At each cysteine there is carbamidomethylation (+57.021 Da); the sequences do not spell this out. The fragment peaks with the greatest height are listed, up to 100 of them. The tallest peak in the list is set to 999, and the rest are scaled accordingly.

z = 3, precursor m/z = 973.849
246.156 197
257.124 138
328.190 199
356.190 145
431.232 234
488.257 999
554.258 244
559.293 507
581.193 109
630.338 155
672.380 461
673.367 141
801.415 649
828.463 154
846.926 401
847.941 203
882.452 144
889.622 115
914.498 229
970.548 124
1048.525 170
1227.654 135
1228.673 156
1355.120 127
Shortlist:
1. VGAGAPVYLAAVM(+15.99)EYLAAEILELAGNAAR (strong)
Mods: oxidation on M13
Calculated mass: 2918.5212 Da
Explained intensity: 65%
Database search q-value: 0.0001
Neutral mass: 2918.525 Da
Order not shown by the fragments: V1-A5, P6-L9, V12-A17, A18-I20, N26-A27, A28-R29
Marked peaks:
246.156: y2
257.124: internal NAA
356.190: b5
431.232: y4
488.257: y5
559.293: y6
672.380: y7
801.415: y8
828.463: b9
914.498: y9
970.548: b11
1227.654: y12

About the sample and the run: The analysed material came from Trichoplax sp. H2. Conditions of this sample: material: whole animals. The protease here was trypsin. Acquisition: HCD on Q Exactive.